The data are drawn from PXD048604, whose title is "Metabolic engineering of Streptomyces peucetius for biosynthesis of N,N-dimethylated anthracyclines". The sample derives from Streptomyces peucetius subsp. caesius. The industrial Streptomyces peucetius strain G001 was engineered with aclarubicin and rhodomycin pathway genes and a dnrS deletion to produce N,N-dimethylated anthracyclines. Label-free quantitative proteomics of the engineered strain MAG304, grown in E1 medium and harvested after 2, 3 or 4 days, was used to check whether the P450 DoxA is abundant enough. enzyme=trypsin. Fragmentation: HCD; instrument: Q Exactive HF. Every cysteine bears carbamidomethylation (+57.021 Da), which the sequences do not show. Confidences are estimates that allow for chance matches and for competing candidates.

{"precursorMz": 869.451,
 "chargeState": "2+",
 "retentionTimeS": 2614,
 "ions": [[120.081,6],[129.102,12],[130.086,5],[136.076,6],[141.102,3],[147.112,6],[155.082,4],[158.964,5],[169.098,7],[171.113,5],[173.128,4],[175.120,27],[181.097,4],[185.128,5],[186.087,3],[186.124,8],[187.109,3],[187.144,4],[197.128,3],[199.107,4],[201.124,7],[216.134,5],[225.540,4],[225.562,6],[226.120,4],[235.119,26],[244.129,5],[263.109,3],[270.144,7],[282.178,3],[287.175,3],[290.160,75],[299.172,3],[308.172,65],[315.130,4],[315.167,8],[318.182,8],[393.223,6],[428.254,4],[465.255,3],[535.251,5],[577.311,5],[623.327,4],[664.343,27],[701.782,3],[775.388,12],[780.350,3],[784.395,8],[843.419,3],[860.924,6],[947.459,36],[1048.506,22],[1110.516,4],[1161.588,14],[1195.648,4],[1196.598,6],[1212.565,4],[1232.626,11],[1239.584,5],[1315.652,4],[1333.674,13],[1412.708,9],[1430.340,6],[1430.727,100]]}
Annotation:
m/z 120.081: immonium F
m/z 141.102: int PA-28
m/z 169.098: int PA
m/z 171.113: b2
m/z 175.120: y1
m/z 181.097: int PT-18
m/z 185.128: int AL
m/z 199.107: int PT
m/z 235.119: int HP
m/z 270.144: int PTA
m/z 290.160: b3-18
m/z 308.172: b3
m/z 393.223: y3
m/z 577.311: b6
m/z 664.343: y6
m/z 775.388: y15-18^2+
m/z 784.395: y15^2+
m/z 947.459: y9
m/z 1048.506: y10
m/z 1161.588: y11
m/z 1232.626: y12
m/z 1315.652: y13-18
m/z 1333.674: y13
m/z 1412.708: y14-18
m/z 1430.727: y14
Peptide: GIHPTALTPADAAEFAR (prob. 99%)
Mods: none; Elemental formula: C77H120N22O24; Calculated mass: 1736.8846 Da; Matched intensity: 73%; Bonds covered: 10 of 16; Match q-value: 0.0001; Order taken from the database: G1-I2, P9-D11, A12-E14, F15-A16